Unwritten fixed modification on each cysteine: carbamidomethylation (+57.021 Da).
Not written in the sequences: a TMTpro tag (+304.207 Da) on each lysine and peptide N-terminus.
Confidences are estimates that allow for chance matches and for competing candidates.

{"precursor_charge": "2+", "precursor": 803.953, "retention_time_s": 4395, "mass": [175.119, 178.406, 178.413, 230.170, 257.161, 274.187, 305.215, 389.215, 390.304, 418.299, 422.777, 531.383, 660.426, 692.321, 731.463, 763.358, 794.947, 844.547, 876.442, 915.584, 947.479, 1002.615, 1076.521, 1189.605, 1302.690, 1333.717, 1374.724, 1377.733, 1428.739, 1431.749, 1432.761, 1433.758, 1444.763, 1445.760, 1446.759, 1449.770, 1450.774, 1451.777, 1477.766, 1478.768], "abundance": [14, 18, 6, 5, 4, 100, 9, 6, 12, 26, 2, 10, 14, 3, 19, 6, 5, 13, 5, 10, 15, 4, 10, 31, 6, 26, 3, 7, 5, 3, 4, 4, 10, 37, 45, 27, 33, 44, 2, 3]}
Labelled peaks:
mz,ion
175.119,y1 +R
274.187,y2 +V
389.215,y3 +D
692.321,y6 +SSE
763.358,y7 +A
876.442,y8 +L
947.479,y9 +A
1076.521,y10 +E
1189.605,y11 +L
418.299,b1 +I
531.383,b2 +L
660.426,b3 +E
731.463,b4 +A
844.547,b5 +L
915.584,b6 +A
1002.615,b7 +S
1333.717,b10 +SED
257.161,y2-NH3
390.304,a1
794.947,parent-H2O^2
305.215,cleaved tag
Match: ILEALASSEDVR
Estimated confidence: 99%
Alternatives: nothing close
Modified residues: only the fixed ones | Chemical formula: C63[13C]7H120N16[15N]2O24 | Bonds covered: 10 of 11 | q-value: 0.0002 | Source protein: Leucyl-cystinyl aminopeptidase (LNPEP, Q9UIQ6) | Residues: 893-904 | Taxon: Homo sapiens | Precursor neutral mass: 1605.891 Da | Stretches of unproven order: S8-E9

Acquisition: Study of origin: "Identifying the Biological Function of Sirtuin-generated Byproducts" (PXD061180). The sample was taken from Homo sapiens. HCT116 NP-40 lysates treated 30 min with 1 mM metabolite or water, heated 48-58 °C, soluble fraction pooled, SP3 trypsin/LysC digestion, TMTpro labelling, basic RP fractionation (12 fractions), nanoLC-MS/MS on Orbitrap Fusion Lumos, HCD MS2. Experimental condition: strain: HCT116; material: cell lysate; extract: soluble fraction after 48-58 °C heat gradient; multiplexed treatments: water control, O-acetyl-ADP-ribose, ADP-ribose, nicotinamide, NAD, AMP (1 mM each). Proteins were cut into peptides with trypsin. Peptides were fragmented with HCD and the spectra were recorded on Orbitrap Fusion Lumos.